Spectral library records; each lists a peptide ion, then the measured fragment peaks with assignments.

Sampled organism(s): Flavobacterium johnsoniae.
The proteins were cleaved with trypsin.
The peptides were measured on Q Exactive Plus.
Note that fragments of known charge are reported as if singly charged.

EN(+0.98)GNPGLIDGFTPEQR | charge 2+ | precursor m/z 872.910
120.082	5	imm(F)
136.076	3	?
155.081	9	internal PG
172.072	4	internal GN
175.119	7	y1
199.072	3	?
240.171	3	?
268.166	16	internal PGL
269.125	3	internal GNP
284.087	5	b3-H2O
287.099	5	internal N(+0.98)GN
301.114	3	?
303.178	17	y2
309.120	3	?
335.098	7	?
353.110	14	?
353.254	6	?
370.137	4	?
371.121	3	?
381.103	6	?
381.251	7	internal PGLI
398.131	20	b4-H2O
399.118	4	b4-NH3
403.232	4	?
416.141	14	b4
429.173	3	?
446.241	8	?
484.204	4	?
496.169	9	b5-NH3
496.277	16	internal PGLID
512.247	5	y4-NH3
524.213	3	?
529.275	46	y4
535.179	7	?
552.204	16	b6-H2O
553.192	20	b6-NH3
557.275	6	?
559.215	3	?
576.238	5	?
630.323	21	y5
648.268	3	?
655.302	3	a7
656.329	3	?
665.351	28	y12^2
666.273	8	b7-NH3
683.301	12	b7
712.336	3	?
777.388	13	y6
779.365	9	b8-NH3
796.380	6	b8
834.412	81	y7
837.380	3	?
856.392	5	?
857.379	8	?
878.440	13	?
911.416	3	b9
949.438	97	y8
991.523	4	?
1062.522	88	y9
1091.559	3	?
1175.601	25	y10
1232.633	23	y11
1329.682	100	y12
1677.740	3	?
Conf.: high